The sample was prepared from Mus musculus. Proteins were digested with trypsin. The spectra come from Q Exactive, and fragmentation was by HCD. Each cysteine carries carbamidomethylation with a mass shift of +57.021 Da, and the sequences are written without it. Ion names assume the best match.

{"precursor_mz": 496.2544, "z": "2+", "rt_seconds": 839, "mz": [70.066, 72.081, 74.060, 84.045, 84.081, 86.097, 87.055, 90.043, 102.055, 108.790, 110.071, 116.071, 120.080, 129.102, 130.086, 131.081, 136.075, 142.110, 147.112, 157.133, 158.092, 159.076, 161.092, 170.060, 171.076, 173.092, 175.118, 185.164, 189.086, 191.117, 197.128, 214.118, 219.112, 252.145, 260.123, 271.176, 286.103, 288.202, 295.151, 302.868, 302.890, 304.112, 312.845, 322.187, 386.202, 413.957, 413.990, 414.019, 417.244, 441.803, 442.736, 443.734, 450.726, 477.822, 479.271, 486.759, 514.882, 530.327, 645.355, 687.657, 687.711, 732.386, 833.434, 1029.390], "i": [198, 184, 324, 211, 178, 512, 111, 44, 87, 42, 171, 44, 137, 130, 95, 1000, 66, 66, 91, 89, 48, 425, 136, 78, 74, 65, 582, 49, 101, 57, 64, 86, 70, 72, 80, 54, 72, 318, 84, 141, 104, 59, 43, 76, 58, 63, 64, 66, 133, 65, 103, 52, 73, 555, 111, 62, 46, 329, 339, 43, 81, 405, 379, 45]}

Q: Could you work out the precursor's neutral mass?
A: 990.494 Da, from (m/z − 1.00728) × 2.

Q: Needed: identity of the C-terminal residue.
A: Arginine [R].

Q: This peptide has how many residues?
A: The peptide has 9 residues.

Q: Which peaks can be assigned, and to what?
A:
131.08: a2
175.12: y1
86.10: imm(L/I)
159.08: b2
732.39: y6
833.43: y7
645.36: y5
530.33: y4
74.06: imm(T)
288.20: y2
84.05: imm(E-H2O)
161.09: internal TS-CO
417.24: y3
189.09: internal TS
102.06: imm(E)
260.12: b3
171.08: internal TS-H2O
286.10: internal TSD-H2O
173.09: internal AT
304.11: internal TSD
271.18: y2-NH3
443.73: y8-H2O(2+)
158.09: y1-NH3

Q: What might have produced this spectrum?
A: SATSDLELR (99%)

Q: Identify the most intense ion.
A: The identity of the m/z 131.081 peak is a2: the first 2 residues (SA), charge 1+, minus CO.

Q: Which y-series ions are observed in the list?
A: y1, y2, y3, y4, y5, y6 and y7.

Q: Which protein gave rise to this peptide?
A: Striated muscle-specific serine/threonine-protein kinase (Speg, Q62407), residues 490 to 498.